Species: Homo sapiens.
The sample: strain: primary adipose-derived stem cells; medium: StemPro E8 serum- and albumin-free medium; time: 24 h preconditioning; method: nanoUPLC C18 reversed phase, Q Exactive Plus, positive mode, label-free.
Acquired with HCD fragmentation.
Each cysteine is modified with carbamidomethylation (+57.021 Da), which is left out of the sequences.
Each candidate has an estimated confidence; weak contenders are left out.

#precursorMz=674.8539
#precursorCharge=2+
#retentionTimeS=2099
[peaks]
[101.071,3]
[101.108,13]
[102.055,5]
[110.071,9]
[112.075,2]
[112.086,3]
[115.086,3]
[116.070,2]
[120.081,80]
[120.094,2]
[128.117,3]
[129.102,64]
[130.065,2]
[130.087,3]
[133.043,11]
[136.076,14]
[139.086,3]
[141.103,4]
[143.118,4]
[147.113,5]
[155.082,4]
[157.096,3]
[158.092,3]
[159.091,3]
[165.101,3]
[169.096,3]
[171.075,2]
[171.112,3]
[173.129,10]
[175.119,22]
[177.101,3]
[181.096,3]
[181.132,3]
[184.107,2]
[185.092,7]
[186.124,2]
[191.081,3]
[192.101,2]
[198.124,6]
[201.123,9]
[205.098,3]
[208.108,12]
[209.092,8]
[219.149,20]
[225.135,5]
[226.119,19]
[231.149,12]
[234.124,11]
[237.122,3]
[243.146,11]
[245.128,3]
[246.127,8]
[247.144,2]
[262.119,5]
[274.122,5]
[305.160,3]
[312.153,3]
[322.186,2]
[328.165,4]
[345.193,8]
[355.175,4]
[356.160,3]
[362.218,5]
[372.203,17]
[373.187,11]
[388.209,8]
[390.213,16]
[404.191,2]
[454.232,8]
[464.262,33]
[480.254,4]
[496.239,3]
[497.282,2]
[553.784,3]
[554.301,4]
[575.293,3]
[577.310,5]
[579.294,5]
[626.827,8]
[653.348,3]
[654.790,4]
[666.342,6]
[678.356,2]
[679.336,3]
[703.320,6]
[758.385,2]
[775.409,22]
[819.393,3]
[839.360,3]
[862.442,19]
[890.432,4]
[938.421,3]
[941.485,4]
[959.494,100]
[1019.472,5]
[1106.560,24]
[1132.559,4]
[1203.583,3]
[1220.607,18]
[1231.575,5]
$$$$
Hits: {"KNFPSPVDAAFR": "99%"}
Modifications: none; Formula: C62H93N17O17; Precursor error: -0.2 ppm; Share of listed intensity explained: 59%; Bonds covered: 10 of 11; Source protein: Hemopexin (HPX, P02790); Protein's organism: Homo sapiens
Ion assignments: 959.494 y9 | 120.081 Imm-F | 464.262 y4 | 1106.560 y10 | 775.409 y7 | 175.119 y1 | 862.442 y8 | 226.119 b2-NH3 | 1220.607 y11 | 372.203 b3-H2O | 390.213 b3 | 101.108 a1 | 243.146 b2 | 234.124 internal NF-CO | 373.187 b3-NH3 | 388.209 y7++ | 454.232 internal PVDAA | 185.092 internal PS | 666.342 precursor-NH3++ | 262.119 internal NF | 579.294 y5 | 362.218 a3 | 225.135 b2-H2O | 941.485 y9-H2O | 480.254 y9++ | 245.128 internal FP | 1203.583 y11-NH3 | 312.153 internal PVD | 158.092 y1-NH3 | 112.086 Imm-R-NH3 | 496.239 internal PSPVD | 157.096 internal PS-CO | 553.784 y10++ | 305.160 y2-NH3 | 653.348 b6-H2O | 322.186 y2 | 678.356 y6 | 758.385 y7-NH3